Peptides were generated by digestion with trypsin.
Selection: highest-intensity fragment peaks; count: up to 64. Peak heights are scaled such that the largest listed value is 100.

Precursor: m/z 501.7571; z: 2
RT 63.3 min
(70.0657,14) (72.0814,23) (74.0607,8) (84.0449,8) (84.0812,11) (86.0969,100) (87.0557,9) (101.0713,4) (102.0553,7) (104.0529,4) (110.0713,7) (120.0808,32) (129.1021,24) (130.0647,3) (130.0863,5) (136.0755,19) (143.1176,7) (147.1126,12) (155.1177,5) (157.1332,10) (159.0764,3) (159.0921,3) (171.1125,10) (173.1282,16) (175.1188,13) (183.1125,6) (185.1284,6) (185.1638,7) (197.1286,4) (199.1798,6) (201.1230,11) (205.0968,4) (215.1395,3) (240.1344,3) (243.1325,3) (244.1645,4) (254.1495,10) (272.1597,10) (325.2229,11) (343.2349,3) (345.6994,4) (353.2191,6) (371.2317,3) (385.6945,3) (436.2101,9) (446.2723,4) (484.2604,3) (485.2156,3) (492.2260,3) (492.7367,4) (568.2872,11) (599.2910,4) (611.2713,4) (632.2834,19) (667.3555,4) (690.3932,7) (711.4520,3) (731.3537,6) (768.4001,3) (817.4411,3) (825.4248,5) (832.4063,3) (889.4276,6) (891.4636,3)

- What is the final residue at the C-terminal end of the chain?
  Arginine [R].

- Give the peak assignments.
  y1 +R at 175.1188, y3 +M(+15.99)Y at 485.2156, y4 +F at 632.2834, y5 +V at 731.3537, y6 +T at 832.4063, y7 +G at 889.4276, b2 +LG at 171.1125, b3 +T at 272.1597, b4 +V at 371.2317, y4-CH4SO at 568.2872, y5-CH4SO at 667.3555, y6-CH4SO at 768.4001, y7-CH4SO at 825.4248, y7-H2O^2 at 436.2101, b3-H2O at 254.1495, b4-H2O at 353.2191, a2 at 143.1176, a3 at 244.1645, a4 at 343.2349, int GT at 159.0764, int TV-CO at 173.1282, int TV-H2O at 183.1125, int TV at 201.1230, immonium V at 72.0814, immonium T at 74.0607, immonium L/I at 86.0969, immonium M at 104.0529, immonium F at 120.0808, immonium Y at 136.0755

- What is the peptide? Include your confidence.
  LGTVFM(+15.99)YR
Confidence in the match: high